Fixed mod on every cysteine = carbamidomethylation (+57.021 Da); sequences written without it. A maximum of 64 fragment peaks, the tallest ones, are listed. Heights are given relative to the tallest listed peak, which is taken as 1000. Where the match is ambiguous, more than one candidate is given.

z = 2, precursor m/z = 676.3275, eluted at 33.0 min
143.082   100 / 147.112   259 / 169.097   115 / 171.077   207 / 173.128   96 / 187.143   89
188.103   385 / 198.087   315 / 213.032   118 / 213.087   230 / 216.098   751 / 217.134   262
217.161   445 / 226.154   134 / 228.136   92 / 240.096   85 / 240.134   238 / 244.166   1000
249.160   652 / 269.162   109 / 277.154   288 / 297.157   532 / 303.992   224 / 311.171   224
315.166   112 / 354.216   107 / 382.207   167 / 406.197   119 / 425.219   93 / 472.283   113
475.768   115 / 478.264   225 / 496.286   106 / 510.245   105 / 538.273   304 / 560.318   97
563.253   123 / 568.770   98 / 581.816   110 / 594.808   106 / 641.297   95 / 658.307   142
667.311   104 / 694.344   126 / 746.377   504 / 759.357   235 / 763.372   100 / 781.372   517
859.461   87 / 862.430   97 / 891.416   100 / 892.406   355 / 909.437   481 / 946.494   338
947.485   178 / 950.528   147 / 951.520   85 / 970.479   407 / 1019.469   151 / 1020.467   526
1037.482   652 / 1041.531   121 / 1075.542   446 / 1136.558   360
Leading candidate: NTVQQSTDSFPK, 99%
Theoretical neutral mass: 1350.6416 Da; Precursor mass error: -0.8 ppm; Matched intensity: 52%; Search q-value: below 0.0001; Protein: ESF1 nucleolar pre-rRNA processing protein homolog (ESF1, A0AAA9TQ21); Position in protein: 200-211; Organism: Bos taurus; Measured neutral mass: 1350.640 Da
Fragment matches: 147.112: y1, 188.103: a2, 198.087: b2-H2O, 216.098: b2, 226.154: y2-H2O, 228.136: int(VQ), 244.166: y2, 297.157: b3-H2O, 315.166: b3, 425.219: b4-H2O, 478.264: y4, 510.245: y9-H2O++, 641.297: b6-NH3, 658.307: b6, 667.311: p-H2O++, 694.344: y6, 759.357: b7, 763.372: y7-H2O, 781.372: y7, 891.416: y8-H2O, 892.406: y8-NH3, 909.437: y8, 1019.469: y9-H2O, 1020.467: y9-NH3, 1037.482: y9, 1136.558: y10
Probable co-eluting peptide: YLESLGEEQRK (2+, m/z 676.35): 277.154: b2, 406.197: b3, 560.318: y4, 746.377: y6, 859.461: y7, 946.494: y8, 1075.542: y9

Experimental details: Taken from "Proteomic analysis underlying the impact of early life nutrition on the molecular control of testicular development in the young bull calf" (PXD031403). Taxonomy: Bos taurus. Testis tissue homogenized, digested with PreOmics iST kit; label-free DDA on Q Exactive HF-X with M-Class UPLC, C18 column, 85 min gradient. Sample details: material: testes parenchyma. Cleavage enzyme: trypsin. Spectra were acquired by HCD fragmentation.